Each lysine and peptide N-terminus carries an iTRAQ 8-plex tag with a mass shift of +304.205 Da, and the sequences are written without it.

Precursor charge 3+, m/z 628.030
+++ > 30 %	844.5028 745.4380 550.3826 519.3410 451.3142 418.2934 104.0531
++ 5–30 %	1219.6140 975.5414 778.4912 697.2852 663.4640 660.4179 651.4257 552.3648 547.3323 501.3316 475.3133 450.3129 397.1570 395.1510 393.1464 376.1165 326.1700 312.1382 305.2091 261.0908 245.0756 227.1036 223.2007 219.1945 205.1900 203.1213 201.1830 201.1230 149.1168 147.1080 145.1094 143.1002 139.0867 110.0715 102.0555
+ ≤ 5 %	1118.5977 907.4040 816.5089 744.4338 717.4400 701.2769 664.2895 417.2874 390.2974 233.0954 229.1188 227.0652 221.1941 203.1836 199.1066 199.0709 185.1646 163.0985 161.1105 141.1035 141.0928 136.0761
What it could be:
1. LTPEVMEDLVK | 99%
Formula: C70[13C]14H144N18[15N]2O25S; Calculated mass: 1881.0743 Da; Matched intensity: 66%; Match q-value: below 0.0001; Precursor neutral mass: 1881.068 Da; Residues the ladder does not order: P3-E4
Peak annotations: 102.0555 immonium E, 104.0531 immonium M, 199.1066 TP internal, 201.1230 EV-CO internal, 227.0652 ED-H2O internal, 229.1188 EV internal, 233.0954 ME-CO internal, 245.0756 ED internal, 261.0908 ME internal, 305.2091 whole tag, 326.1700 PEV internal, 376.1165 MED internal, 390.2974 a(1), 418.2934 b(1), 451.3142 y(1), 501.3316 b(2)-H2O, 519.3410 b(2), 550.3826 y(2), 663.4640 y(3), 701.2769 PEVMED internal, 717.4400 a(4), 745.4380 b(4), 778.4912 y(4), 816.5089 a(5), 844.5028 b(5), 975.5414 b(6), 1219.6140 b(8)

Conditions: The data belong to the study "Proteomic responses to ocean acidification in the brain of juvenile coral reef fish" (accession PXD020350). Species sampled: Acanthochromis polyacanthus. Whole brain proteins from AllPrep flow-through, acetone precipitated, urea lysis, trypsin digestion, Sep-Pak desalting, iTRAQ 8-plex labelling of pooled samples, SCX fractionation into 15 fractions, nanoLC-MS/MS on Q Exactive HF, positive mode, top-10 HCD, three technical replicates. Conditions of this sample: material: whole brain; time: juvenile, 5 weeks old; extract: protein, tryptic peptides, SCX fractionated; mixed channels: control and elevated CO2 (short-term, long-term, inter-generational) for sensitive and tolerant parental phenotypes. Digested with trypsin. The instrument was Q Exactive HF.